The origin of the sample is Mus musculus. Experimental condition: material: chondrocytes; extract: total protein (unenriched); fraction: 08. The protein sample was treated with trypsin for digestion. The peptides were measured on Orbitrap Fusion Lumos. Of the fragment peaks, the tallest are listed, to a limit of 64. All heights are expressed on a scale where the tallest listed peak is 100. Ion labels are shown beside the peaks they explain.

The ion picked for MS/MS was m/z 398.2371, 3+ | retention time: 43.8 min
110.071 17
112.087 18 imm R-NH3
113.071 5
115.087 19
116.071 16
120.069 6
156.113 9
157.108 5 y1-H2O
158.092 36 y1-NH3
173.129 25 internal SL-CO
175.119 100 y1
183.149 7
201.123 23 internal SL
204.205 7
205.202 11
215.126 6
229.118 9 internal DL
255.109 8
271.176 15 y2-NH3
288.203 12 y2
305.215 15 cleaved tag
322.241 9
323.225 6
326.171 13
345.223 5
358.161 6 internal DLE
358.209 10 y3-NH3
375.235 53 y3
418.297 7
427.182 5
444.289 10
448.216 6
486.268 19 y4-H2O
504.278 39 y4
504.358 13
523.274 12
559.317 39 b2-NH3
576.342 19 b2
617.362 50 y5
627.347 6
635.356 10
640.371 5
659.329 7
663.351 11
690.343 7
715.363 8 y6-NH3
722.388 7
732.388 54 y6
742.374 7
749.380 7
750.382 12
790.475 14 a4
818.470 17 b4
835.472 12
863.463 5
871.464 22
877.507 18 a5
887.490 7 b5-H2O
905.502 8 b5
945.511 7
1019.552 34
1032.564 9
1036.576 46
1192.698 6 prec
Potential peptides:
1. (+304.21)-RDLESLR, confident
Modifications: a TMTpro tag on the N-terminus
Monoisotopic mass: 1191.6896 Da
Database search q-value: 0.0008
From protein: Thioredoxin domain-containing protein 5 (Txndc5, Q91W90)